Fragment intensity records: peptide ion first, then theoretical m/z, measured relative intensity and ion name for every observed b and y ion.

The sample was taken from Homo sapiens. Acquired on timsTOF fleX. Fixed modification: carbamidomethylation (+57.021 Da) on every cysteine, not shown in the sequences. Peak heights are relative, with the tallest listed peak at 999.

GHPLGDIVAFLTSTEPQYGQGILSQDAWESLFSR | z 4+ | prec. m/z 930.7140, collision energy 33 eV
860.462 617 b9
897.444 617 y16++
924.457 160 y7
963.983 999 b18++
995.495 863 y8
1007.531 136 b10
1056.523 691 b20++
1091.532 752 y19++
1110.521 691 y9
1141.576 703 b22++
1241.634 456 b24++
1656.315 123 b31++

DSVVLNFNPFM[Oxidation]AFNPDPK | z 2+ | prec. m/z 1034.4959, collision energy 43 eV
570.288 851 y5
889.441 742 b8
935.429 702 y8
1082.498 999 y9
1179.550 162 y10

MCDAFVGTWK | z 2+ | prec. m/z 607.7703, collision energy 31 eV
590.330 185 y5
724.279 693 b6
808.435 395 y7
882.348 298 b8
923.462 999 y8
1068.428 411 b9
1083.493 604 y9

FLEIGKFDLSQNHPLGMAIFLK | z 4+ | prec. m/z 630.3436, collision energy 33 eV
892.532 81 y8
915.982 566 y16++
950.498 294 b8
980.030 683 y17++
989.585 999 y9
1000.009 375 b18++
1008.540 213 y18++
1056.551 213 b19++

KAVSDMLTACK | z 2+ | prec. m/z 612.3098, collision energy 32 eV
917.476 411 b9
925.412 999 y8
1024.480 764 y9
1077.507 470 b10
1095.517 509 y10

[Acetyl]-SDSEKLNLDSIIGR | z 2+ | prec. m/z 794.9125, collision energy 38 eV
773.452 436 y7
887.495 999 y8
929.457 763 b8
1000.579 999 y9
1044.484 563 b9